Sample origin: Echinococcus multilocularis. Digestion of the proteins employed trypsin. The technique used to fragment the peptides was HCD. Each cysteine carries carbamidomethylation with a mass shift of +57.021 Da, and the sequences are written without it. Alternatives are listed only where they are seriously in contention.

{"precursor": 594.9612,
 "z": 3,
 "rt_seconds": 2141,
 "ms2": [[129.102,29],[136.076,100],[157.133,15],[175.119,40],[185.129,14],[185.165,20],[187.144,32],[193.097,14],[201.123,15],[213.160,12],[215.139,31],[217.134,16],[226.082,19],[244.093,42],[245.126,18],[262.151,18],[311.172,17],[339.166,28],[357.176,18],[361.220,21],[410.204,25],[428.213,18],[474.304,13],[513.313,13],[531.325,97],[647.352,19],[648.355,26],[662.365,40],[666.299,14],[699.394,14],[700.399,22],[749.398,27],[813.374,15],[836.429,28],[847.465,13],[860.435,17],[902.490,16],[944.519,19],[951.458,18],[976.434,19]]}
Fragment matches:
  136.076 imm Y
  157.133 internal IA-CO
  175.119 y1
  185.129 internal IA
  185.165 internal LV-CO
  213.160 internal LV
  226.082 b2-H2O
  244.093 b2
  245.126 y2-NH3
  262.151 y2
  339.166 b3-H2O
  357.176 b3
  361.220 y3
  410.204 b4-H2O
  428.213 b4
  474.304 y4
  513.313 y5-H2O
  531.325 y5
  662.365 y6
  749.398 y7
  836.429 y8
  951.458 y9
Candidates:
1) ENIAIAGYDSSMGLVSR (99%)
Modified residues: none; Calculated mass: 1781.8618 Da; Explained intensity: 65%; Cleavages seen: 12 of 16; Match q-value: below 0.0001; Protein: Fatty acid amide hydrolase 1 (EmuJ_000743700, A0A068YC55); Position in protein: 151-167; Organism: Echinococcus multilocularis; Precursor neutral mass: 1781.862 Da; Residues the ladder does not order: E1-N2, I5-Y8